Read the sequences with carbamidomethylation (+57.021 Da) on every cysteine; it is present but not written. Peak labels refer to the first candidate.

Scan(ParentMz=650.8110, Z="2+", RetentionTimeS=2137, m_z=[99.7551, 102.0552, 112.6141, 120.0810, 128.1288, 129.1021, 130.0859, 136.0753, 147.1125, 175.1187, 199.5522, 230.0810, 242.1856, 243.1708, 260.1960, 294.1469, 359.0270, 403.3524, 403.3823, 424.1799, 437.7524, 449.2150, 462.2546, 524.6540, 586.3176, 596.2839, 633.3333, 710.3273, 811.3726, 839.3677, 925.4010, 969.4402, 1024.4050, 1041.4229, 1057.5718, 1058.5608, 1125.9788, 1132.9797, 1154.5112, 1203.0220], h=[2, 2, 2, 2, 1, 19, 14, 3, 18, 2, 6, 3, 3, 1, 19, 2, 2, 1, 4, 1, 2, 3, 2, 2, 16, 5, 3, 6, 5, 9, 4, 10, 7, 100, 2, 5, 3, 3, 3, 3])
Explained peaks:
102.0552,imm. E
120.0810,imm. F
129.1021,y1-H2O
130.0859,y1-NH3
136.0753,imm. Y
147.1125,y1
242.1856,y2-H2O
243.1708,y2-NH3
260.1960,y2
449.2150,b3
462.2546,y4
596.2839,b4
710.3273,b5
811.3726,a6
839.3677,b6
1024.4050,b8-NH3
1041.4229,b8
1154.5112,b9
First choice: RYEFNESDLK, 0.99
Modified residues: none | Chemical formula: C57H85N15O20 | Calculated monoisotopic mass: 1299.6095 Da | Matched intensity: 74% | Bond coverage: 6 of 9 | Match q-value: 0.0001

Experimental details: Sample organism: Schistosoma mansoni. Dissected worm fragments were sonicated, denatured with RapiGest, reduced, alkylated and trypsin-digested; 700 ng of peptides per run were separated over a 90 min gradient on a Q Exactive HF in positive mode with Top16 DDA. The sample: material: esophageal fragment of adult worm; time: adult, 45 days after mouse infection. For digestion, trypsin was used. Mass spectrometer: Q Exactive HF.